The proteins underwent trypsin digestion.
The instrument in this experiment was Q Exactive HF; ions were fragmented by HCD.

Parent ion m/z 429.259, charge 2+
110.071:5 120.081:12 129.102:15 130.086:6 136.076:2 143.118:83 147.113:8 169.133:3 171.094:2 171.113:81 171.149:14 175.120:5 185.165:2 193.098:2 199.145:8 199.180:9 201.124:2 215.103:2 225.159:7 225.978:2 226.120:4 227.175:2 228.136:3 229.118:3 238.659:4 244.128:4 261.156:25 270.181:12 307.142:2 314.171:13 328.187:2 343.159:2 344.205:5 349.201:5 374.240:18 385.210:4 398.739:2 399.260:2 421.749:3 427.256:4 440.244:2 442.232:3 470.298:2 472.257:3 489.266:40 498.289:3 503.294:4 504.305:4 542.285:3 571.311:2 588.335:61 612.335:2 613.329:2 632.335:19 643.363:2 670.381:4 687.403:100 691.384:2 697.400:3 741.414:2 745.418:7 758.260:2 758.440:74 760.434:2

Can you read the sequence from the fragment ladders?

Precursor m/z 429.259, charge 2+, neutral mass 856.503 Da.

y ions, from the C-terminus, starting at water plus a proton (19.018):
y1 147.113: +128.095 = K
y2 261.156: +114.043 = N
y3 374.240: +113.084 = L/I
y4 489.266: +115.026 = D
y5 588.335: +99.069 = V
y6 687.403: +99.068 = V
y7 758.440: +71.037 = A
MH+ - last y ion: 99.07 = V

With a proton (1.007) as the starting point, the b ladder from the N-terminus reads:
b2 171.113: +170.106 = a gap (could be A + V, or G + L/I, in either order)
b3 270.181: +99.068 = V

The match is VAVVDLNK (calculated mass 856.502 Da). Telling L from I takes more than these masses.

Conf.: near certain, 99%
Labelled peaks: 129.102 -> y1-H2O | 130.086 -> y1-NH3 | 143.118 -> a2 | 147.113 -> y1 | 171.113 -> b2 | 171.149 -> internal-VV-CO | 199.145 -> internal-VV | 201.124 -> internal-DL-CO | 215.103 -> internal-VD | 228.136 -> internal-LN | 229.118 -> internal-DL | 244.128 -> y2-NH3 | 261.156 -> y2 | 270.181 -> b3 | 314.171 -> internal-VVD | 328.187 -> internal-VDL | 343.159 -> internal-DLN | 344.205 -> y6(2+) | 374.240 -> y3 | 385.210 -> internal-AVVD | 427.256 -> internal-VVDL | 442.232 -> internal-VDLN | 489.266 -> y4 | 571.311 -> y5-NH3 | 588.335 -> y5 | 670.381 -> y6-NH3 | 687.403 -> y6 | 741.414 -> y7-NH3 | 758.440 -> y7